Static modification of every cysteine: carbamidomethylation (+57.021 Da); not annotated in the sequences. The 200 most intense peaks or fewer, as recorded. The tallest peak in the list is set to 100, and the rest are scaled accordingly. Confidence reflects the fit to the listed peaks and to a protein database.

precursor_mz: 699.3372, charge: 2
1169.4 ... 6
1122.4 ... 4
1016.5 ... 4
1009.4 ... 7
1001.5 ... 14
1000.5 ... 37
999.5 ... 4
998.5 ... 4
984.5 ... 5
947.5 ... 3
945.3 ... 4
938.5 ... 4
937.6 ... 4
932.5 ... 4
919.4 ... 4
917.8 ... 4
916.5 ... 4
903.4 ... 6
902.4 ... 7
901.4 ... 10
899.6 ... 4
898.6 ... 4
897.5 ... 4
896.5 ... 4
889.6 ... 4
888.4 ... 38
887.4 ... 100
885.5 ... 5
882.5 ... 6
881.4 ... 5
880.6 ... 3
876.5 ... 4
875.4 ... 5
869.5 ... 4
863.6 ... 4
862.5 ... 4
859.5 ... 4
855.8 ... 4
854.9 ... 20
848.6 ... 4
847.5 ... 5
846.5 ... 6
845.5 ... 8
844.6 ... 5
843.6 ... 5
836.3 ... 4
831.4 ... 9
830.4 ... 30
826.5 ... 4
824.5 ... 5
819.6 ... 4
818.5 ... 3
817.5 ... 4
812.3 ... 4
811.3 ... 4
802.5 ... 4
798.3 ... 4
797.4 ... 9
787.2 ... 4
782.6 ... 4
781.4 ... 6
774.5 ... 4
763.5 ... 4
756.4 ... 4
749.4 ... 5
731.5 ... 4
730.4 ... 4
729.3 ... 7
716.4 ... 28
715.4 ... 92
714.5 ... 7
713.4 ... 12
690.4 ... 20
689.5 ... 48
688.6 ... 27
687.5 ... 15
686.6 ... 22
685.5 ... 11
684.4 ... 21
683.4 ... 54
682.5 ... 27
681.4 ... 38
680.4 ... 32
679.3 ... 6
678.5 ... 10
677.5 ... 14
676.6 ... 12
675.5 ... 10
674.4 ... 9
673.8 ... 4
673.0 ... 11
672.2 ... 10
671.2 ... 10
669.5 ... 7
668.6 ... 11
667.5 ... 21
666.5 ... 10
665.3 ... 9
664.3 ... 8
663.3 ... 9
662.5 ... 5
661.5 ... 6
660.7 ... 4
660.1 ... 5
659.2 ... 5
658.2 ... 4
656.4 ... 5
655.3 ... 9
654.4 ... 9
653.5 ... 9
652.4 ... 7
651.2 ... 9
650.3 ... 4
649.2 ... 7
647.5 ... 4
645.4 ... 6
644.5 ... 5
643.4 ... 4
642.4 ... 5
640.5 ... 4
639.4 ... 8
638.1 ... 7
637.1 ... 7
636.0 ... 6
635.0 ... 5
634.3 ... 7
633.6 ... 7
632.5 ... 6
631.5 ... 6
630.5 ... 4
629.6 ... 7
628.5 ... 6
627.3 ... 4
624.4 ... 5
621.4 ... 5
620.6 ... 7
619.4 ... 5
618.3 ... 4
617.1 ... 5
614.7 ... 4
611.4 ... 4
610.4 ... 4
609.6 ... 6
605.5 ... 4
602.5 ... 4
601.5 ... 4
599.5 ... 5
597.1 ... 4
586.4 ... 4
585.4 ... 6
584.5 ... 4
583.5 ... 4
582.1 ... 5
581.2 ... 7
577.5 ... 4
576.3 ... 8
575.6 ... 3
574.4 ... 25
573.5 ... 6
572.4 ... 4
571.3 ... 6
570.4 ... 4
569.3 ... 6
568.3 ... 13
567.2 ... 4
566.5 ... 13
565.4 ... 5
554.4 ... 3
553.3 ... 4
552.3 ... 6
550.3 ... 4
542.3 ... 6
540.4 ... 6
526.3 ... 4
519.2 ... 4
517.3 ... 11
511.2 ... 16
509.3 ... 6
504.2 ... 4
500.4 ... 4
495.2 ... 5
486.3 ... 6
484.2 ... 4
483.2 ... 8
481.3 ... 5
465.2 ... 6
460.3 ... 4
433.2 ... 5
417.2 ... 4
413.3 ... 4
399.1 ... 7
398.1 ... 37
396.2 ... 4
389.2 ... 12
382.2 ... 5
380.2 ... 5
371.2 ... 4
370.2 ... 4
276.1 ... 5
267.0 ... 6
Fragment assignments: nothing assigned
Proposed peptides: unknown

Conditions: Protease used: trypsin. Spectrometer: LTQ Orbitrap Velos. The fragment scans are low resolution (about ±0.5 m/z).